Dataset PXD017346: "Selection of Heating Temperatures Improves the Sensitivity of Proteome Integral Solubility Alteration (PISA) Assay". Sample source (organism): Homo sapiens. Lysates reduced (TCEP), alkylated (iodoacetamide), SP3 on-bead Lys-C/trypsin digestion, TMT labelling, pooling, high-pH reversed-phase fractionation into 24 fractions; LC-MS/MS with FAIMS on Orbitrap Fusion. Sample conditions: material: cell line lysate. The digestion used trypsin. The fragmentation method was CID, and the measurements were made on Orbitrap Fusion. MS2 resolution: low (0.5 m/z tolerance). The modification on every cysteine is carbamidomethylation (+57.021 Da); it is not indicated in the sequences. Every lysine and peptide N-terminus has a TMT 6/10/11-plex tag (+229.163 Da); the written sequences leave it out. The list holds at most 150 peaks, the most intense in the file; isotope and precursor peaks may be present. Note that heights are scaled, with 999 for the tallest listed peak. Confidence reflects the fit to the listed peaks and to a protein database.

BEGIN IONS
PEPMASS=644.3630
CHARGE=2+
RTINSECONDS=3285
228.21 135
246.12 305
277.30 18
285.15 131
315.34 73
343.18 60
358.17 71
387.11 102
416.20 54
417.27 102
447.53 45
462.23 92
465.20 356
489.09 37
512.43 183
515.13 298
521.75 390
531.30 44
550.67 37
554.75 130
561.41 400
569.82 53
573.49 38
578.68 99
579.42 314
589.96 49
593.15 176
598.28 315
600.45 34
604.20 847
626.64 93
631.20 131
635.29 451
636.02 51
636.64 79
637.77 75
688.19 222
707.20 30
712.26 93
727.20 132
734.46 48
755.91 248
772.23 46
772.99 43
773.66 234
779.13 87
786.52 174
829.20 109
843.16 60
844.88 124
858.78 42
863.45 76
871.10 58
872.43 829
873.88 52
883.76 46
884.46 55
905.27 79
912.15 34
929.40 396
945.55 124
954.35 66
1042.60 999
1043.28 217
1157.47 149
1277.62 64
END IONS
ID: ISMPDVGLNL (0.99)
Modifications: only the fixed ones; Formula: C54[13C]4H99N12[15N]O17S; Precursor mass error: +0.6 ppm; Share of listed intensity explained: 39%; Cleavages seen: 6 of 9; Source protein: Neuroblast differentiation-associated protein AHNAK (AHNAK, Q09666); Protein positions: 1579-1588; Cleavage: one end was not made by the enzyme
Fragment assignments:
b8: 1042.60
b6: 872.43
parent-H2O²⁺: 635.29
b3: 561.41
b7: 929.40
y2: 246.12
y5: 515.13
y2-H2O: 228.21
y7: 727.20
y9: 945.55
a1: 315.34
b1: 343.18
y4: 416.20